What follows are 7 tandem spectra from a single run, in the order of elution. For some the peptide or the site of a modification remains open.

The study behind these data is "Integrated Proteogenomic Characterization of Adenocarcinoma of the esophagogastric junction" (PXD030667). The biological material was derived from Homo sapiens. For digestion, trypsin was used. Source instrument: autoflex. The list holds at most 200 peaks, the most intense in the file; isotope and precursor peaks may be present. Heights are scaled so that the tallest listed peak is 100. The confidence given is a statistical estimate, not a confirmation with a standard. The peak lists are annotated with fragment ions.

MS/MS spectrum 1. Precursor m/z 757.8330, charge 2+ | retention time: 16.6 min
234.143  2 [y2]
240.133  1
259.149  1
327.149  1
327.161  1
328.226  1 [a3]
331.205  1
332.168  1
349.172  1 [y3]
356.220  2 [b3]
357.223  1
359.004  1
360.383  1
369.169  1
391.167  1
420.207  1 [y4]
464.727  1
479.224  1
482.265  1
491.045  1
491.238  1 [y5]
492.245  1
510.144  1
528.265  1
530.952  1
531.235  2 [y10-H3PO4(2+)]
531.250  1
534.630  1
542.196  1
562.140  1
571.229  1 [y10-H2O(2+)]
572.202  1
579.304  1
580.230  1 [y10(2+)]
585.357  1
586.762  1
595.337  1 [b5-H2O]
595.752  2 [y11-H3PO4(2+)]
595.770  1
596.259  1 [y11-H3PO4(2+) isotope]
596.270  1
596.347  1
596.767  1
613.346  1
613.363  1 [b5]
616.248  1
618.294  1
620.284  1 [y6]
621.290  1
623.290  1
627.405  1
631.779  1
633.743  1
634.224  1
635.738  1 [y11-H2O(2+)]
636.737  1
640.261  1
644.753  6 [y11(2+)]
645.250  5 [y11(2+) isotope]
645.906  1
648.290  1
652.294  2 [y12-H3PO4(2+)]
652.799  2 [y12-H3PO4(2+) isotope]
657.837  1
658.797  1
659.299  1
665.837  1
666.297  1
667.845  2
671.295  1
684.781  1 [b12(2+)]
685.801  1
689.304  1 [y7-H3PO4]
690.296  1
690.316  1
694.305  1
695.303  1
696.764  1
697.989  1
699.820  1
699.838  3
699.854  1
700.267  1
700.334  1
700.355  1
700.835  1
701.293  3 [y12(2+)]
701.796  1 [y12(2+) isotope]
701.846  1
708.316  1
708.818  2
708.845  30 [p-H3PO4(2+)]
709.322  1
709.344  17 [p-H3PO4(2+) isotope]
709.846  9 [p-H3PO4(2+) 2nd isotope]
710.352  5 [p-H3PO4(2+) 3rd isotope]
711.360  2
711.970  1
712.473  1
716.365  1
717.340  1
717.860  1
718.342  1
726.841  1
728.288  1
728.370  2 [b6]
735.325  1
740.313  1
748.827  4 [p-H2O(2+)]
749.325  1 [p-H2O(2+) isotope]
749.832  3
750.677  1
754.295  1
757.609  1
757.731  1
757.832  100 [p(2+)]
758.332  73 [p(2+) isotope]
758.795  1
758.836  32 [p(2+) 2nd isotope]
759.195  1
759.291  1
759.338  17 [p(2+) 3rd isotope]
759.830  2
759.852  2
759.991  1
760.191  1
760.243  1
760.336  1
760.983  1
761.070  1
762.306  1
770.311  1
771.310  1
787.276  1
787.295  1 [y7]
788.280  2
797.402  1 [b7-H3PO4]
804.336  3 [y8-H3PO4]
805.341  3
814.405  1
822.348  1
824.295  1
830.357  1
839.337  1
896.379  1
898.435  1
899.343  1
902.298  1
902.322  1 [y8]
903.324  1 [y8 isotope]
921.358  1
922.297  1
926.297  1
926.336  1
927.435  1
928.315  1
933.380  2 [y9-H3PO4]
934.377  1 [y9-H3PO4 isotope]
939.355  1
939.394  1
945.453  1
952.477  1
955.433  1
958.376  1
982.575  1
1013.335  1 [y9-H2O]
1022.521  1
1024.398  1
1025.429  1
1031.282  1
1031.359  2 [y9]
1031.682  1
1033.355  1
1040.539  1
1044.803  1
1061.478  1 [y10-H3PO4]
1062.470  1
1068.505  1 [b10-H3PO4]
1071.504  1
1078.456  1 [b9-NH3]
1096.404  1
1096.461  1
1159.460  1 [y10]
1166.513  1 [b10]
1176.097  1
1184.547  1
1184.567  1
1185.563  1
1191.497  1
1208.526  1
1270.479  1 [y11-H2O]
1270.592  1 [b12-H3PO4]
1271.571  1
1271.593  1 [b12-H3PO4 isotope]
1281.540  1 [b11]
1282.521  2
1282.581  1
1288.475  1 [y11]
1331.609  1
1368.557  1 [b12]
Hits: {"LLEKEDS(+79.97)EAADSK": "confident"}
Cleavages seen: 12 of 12

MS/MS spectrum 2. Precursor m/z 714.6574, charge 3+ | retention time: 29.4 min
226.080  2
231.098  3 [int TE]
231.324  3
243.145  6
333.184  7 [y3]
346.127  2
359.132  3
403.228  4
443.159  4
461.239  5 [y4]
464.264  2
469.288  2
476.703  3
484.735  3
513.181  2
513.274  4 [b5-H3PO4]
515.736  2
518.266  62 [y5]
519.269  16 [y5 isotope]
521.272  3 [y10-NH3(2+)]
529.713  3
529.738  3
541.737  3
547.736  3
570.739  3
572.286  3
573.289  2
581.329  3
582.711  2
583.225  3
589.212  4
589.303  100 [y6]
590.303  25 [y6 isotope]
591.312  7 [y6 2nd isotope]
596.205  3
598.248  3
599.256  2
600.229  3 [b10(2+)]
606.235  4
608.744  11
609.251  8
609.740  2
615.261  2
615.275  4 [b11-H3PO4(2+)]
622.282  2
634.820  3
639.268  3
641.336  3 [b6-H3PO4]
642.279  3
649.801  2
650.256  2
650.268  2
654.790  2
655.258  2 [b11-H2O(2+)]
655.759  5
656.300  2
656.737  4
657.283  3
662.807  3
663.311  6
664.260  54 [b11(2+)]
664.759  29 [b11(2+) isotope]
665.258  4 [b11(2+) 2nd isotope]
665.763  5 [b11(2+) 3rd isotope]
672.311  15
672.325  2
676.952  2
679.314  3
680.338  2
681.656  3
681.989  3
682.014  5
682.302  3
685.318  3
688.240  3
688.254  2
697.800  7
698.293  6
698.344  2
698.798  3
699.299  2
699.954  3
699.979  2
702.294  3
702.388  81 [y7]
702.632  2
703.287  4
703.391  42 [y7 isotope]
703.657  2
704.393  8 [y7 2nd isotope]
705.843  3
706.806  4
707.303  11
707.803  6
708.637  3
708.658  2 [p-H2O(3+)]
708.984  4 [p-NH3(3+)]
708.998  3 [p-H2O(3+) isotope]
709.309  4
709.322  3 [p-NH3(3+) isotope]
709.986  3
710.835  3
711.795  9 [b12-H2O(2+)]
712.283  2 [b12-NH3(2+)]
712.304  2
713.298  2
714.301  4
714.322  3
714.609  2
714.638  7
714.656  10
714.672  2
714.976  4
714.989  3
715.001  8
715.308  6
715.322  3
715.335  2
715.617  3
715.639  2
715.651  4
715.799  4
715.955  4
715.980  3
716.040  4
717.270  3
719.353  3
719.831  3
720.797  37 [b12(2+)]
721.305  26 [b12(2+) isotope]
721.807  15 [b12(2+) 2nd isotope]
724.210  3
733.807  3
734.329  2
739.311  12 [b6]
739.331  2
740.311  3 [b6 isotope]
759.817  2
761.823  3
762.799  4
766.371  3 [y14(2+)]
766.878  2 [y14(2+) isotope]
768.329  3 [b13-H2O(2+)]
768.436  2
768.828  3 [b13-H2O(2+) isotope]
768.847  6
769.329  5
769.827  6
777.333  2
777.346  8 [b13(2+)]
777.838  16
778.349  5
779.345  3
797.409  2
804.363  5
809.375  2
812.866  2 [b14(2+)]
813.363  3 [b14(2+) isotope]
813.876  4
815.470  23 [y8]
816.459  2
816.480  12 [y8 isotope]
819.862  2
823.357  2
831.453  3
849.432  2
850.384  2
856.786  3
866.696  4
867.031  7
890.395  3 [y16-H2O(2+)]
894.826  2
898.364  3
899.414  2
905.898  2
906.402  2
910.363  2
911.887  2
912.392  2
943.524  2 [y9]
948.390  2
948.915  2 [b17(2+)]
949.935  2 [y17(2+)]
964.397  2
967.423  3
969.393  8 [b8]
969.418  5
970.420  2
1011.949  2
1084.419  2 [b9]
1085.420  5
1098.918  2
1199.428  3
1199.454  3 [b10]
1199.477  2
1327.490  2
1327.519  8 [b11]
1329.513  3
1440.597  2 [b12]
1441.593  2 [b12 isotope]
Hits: {"SRTS(+79.97)VQTEDDQLIAGQSAR": "possible", "S(+79.97)RTSVQTEDDQLIAGQSAR": "possible", "SRT(+79.97)SVQTEDDQLIAGQSAR": "unlikely"}

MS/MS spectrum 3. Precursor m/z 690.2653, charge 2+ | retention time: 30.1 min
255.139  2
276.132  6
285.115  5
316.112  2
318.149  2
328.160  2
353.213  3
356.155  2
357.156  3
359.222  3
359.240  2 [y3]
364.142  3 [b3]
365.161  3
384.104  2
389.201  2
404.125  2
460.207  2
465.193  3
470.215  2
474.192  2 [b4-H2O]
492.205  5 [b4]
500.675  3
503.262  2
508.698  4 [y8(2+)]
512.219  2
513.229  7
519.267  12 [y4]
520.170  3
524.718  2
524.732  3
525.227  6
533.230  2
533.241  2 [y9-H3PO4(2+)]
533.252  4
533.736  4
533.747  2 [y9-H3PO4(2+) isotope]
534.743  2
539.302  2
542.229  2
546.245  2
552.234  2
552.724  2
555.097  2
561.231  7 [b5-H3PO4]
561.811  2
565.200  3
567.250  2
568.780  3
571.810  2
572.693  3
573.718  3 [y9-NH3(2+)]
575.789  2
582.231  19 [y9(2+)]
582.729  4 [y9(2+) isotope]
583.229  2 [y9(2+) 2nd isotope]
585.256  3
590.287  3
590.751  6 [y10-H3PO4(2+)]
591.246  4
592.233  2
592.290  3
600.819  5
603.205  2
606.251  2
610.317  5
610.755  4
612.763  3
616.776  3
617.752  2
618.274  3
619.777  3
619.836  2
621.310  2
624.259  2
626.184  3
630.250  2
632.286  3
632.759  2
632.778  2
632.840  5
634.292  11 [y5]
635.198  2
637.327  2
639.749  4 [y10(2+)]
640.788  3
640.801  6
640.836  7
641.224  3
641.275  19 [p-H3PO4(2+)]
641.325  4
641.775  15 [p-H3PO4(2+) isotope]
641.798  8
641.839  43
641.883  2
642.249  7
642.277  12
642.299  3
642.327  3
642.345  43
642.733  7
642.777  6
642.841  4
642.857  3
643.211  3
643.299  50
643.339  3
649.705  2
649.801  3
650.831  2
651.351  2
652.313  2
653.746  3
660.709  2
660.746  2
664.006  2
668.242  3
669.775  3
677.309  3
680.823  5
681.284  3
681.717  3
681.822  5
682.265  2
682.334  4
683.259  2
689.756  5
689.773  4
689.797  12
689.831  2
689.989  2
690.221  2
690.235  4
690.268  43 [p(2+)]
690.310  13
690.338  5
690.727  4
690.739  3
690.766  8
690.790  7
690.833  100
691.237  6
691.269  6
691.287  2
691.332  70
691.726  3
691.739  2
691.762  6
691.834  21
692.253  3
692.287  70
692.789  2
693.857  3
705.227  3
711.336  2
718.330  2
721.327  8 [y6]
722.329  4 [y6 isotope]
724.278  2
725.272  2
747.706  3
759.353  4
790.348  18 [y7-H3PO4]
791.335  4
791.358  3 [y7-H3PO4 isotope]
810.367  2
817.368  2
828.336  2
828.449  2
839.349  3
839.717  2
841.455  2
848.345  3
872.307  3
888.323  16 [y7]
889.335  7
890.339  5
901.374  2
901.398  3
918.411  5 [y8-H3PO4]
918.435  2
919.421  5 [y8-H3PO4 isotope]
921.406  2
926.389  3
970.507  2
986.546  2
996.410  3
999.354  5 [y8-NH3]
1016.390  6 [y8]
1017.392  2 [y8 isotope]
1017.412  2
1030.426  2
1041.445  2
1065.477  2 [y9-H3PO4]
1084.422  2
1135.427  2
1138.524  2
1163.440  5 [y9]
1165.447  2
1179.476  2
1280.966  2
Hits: {"TDFQS(+79.97)SDC(+57.02)LAR": "confident"}
Cleavages seen: 8 of 10

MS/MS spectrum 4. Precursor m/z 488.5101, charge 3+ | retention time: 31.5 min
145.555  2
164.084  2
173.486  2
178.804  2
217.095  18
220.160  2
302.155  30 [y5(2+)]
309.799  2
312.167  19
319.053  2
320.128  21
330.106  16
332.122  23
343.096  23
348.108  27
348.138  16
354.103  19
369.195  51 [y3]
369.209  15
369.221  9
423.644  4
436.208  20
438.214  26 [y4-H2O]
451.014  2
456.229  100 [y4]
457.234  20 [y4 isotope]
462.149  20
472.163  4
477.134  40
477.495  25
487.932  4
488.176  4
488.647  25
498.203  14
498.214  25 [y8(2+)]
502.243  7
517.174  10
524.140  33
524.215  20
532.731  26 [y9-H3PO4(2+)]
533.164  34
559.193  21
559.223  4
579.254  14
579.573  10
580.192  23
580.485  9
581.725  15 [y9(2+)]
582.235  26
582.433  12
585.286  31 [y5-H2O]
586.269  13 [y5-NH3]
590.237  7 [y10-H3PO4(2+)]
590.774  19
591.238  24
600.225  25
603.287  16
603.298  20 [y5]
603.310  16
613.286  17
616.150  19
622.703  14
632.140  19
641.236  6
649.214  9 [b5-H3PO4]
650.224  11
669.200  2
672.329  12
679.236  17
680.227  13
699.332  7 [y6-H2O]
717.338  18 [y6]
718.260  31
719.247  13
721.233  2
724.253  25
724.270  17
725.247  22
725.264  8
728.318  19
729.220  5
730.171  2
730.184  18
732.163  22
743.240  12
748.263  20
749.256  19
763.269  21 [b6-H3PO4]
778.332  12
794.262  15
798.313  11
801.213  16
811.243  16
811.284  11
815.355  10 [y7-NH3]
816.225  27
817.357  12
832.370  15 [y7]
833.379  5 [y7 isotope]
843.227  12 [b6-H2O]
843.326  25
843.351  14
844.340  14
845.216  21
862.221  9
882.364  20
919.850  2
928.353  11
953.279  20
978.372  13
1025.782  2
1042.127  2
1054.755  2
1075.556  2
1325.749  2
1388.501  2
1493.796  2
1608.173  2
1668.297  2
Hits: {"WDS(+79.97)YDNFSGHR": "confident"}
Cleavages seen: 7 of 10

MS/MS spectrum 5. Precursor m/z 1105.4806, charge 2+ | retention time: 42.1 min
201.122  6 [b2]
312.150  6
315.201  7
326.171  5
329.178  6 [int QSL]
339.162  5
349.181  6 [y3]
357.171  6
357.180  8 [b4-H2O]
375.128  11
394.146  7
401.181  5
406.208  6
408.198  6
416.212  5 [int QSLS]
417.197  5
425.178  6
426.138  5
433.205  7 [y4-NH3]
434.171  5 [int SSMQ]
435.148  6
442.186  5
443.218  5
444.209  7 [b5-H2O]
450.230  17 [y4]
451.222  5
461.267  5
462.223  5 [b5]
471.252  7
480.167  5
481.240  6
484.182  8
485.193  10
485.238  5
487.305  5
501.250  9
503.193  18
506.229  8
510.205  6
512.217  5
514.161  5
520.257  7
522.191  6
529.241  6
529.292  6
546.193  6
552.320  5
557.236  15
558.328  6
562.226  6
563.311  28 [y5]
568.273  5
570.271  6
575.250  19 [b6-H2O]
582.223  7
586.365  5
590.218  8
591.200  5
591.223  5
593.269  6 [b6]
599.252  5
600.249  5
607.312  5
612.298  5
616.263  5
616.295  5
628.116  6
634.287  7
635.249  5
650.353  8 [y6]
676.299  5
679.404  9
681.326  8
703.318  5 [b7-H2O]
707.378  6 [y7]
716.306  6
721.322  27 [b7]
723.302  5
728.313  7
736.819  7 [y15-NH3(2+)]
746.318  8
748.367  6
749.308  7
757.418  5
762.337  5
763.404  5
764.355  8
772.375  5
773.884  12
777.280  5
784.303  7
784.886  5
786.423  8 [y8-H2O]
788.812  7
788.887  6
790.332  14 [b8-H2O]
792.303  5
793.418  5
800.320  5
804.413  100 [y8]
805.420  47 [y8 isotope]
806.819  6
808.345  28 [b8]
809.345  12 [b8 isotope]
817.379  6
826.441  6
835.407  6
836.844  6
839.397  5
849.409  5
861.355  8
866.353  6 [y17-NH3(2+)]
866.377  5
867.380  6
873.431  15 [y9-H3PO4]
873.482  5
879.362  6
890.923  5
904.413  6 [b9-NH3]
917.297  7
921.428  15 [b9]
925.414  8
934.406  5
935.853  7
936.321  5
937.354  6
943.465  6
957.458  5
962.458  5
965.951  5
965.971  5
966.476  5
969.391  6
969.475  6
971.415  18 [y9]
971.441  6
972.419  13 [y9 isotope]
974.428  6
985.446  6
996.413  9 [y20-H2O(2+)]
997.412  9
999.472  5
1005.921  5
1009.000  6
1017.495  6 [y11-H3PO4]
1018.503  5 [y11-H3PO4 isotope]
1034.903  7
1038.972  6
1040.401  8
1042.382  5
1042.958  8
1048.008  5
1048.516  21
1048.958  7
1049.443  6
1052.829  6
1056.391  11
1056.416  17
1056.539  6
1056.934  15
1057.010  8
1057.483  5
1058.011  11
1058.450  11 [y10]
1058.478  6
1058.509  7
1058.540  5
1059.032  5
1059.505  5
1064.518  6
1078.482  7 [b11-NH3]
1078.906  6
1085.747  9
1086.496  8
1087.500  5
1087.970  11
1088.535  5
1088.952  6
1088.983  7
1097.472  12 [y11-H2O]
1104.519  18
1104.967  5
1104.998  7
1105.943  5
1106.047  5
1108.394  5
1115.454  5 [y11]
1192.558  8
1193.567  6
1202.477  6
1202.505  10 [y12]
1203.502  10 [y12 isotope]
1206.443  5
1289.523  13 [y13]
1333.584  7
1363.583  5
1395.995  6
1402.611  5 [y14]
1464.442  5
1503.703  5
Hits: {"SLSSSMQSLSSGSS(+79.97)PGSLTSSR": "confident"}
Cleavages seen: 16 of 21

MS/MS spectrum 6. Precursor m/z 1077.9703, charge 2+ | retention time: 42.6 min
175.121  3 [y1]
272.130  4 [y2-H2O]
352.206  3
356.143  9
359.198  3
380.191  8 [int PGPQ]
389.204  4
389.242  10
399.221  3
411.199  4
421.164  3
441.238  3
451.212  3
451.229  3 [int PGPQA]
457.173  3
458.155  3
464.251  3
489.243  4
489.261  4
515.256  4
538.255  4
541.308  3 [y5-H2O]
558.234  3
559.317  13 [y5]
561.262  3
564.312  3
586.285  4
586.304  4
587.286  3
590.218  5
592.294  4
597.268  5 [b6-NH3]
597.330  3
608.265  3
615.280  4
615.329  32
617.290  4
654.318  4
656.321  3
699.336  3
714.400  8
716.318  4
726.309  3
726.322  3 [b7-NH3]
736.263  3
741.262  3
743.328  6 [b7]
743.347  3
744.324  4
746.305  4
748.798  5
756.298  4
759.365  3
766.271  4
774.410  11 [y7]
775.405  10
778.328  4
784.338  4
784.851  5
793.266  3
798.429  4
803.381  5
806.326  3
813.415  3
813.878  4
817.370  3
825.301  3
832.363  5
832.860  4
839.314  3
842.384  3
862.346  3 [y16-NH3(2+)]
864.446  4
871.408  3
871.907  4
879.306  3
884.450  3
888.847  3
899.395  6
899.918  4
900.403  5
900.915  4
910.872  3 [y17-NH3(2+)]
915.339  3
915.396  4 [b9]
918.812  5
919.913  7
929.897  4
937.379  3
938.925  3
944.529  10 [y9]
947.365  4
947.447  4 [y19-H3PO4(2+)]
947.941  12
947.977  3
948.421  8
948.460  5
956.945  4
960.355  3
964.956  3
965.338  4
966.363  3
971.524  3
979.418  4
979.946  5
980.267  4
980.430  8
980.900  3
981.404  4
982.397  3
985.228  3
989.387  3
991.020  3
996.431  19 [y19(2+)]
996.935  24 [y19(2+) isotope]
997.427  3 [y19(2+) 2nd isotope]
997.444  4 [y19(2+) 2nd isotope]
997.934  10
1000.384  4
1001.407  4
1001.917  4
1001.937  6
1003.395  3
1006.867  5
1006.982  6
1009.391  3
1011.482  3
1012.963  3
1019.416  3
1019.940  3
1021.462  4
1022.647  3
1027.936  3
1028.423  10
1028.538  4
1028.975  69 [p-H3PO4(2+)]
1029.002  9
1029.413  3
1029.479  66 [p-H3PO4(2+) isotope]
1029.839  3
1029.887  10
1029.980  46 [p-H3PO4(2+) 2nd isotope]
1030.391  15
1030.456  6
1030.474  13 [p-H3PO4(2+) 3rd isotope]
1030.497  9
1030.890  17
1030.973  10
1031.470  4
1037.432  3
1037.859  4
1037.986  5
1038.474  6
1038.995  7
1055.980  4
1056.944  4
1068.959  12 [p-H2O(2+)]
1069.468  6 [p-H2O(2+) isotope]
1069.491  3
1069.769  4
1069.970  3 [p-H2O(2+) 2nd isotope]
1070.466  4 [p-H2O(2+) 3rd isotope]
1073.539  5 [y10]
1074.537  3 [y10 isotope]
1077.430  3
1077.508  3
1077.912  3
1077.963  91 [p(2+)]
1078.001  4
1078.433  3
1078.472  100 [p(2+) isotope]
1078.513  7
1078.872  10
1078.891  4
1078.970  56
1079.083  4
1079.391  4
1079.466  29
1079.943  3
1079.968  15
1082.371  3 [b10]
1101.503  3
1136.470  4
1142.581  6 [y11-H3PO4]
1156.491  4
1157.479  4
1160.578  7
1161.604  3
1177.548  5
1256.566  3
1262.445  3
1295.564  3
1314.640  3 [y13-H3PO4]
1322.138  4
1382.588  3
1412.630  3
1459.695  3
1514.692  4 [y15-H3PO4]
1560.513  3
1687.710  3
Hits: {"YPGPQAEGDS(+79.97)EGLSQGLVDR": "probable"}
Cleavages seen: 8 of 19

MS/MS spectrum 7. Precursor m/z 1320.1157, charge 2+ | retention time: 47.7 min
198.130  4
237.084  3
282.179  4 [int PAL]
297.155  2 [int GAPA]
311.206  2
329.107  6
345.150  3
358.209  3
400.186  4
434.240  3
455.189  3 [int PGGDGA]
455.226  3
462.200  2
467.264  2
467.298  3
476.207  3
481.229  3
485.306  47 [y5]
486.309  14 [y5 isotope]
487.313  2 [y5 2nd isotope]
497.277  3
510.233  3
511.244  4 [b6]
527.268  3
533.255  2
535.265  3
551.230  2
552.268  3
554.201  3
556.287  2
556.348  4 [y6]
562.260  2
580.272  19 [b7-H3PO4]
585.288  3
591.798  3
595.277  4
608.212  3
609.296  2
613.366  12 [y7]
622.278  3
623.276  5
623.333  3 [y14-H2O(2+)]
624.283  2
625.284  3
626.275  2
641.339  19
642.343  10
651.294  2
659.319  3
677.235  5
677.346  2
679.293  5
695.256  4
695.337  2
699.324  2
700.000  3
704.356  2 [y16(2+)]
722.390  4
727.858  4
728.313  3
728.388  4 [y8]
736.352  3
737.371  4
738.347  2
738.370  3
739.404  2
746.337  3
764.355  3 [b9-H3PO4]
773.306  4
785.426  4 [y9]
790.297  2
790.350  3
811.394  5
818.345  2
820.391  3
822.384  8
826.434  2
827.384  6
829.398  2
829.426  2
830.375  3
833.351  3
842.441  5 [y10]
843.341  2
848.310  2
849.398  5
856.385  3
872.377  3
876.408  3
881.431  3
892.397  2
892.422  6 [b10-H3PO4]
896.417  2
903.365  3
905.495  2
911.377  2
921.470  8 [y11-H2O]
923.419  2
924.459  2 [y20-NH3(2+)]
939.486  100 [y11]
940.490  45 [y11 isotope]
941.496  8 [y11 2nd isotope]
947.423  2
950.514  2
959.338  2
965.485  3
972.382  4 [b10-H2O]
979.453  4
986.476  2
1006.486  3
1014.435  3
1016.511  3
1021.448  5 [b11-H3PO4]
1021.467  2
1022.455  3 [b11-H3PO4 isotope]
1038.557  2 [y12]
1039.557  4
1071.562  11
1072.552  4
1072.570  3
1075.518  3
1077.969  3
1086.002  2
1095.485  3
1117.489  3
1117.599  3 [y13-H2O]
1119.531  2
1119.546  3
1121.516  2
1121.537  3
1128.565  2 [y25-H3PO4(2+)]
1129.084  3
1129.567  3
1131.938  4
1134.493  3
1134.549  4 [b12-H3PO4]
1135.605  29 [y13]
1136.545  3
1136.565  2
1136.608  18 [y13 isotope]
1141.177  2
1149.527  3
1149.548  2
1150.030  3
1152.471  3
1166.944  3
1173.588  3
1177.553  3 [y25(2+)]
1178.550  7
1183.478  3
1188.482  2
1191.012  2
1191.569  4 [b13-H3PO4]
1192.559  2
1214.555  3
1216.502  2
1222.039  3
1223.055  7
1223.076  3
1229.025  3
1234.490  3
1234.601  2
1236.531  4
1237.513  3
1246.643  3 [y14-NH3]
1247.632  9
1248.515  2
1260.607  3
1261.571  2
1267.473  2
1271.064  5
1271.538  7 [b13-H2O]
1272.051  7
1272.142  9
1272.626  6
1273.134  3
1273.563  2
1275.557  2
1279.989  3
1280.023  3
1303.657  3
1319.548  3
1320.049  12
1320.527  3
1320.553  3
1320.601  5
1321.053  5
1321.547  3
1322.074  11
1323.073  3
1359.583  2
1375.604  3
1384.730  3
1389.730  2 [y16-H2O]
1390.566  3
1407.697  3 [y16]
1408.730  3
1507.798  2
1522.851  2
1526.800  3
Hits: {"GDLGPAS(+79.97)PSQELGSQPVPGGDGAPALGK": "probable", "GDLGPASPS(+79.97)QELGSQPVPGGDGAPALGK": "unlikely"}
Cleavages seen: 12 of 27